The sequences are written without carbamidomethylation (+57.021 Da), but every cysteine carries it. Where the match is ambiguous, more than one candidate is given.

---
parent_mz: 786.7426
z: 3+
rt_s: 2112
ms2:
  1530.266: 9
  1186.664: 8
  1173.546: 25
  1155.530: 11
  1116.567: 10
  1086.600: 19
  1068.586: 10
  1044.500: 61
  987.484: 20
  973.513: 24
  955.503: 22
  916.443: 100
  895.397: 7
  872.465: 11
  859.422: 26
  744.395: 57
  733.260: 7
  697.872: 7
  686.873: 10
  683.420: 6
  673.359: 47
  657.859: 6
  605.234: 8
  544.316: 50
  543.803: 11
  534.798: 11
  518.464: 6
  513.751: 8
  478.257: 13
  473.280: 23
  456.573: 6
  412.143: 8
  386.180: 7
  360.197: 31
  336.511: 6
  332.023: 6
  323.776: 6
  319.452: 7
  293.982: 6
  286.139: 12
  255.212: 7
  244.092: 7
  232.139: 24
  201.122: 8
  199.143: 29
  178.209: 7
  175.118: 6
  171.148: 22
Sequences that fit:
  VVVTKDETTIVEGAGDAEAIQGR: 0.99
Chemical formula: C99H168N28O38
Monoisotopic mass: 2357.2074 Da
Error: -0.6 ppm
Bond coverage: 16 of 22
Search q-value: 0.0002
Source protein: Chaperonin GroEL 2 (groEL2, A0QQU5)
Residues the ladder does not order: V3-T8
Fragment matches:
175.118 → y1
232.139 → y2
360.197 → y3
473.280 → y4
544.316 → y5
673.359 → y6
744.395 → y7
859.422 → y8
916.443 → y9
987.484 → y10
1044.500 → y11
1173.546 → y12
199.143 → b2
872.465 → b8
973.513 → b9
1086.600 → b10
543.803 → b10^2
657.859 → b12^2
513.751 → y11-H2O^2
1155.530 → y12-H2O
955.503 → b9-H2O
478.257 → b9-H2O^2
1068.586 → b10-H2O
534.798 → b10-H2O^2
171.148 → a2
201.122 → internal-VT
244.092 → internal-AGD
286.139 → internal-VEG

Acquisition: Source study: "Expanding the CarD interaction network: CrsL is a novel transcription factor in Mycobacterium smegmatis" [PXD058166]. The biological source of the sample is Mycolicibacterium smegmatis. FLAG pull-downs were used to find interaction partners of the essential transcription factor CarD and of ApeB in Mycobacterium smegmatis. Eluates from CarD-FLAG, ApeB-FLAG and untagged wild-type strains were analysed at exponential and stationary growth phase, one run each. Experimental condition: material: cells; genotype: CarD-FLAG; treatment: anhydrotetracycline induction; dose: 1 ng/mL anhydrotetracycline; time: stationary phase (24 h); medium: Middlebrook 7H9 with 0.2% glycerol and 0.05% Tween 80; extract: anti-FLAG immunoprecipitation eluate. The protease here was trypsin. How were the spectra acquired? On Orbitrap Fusion Lumos, using HCD.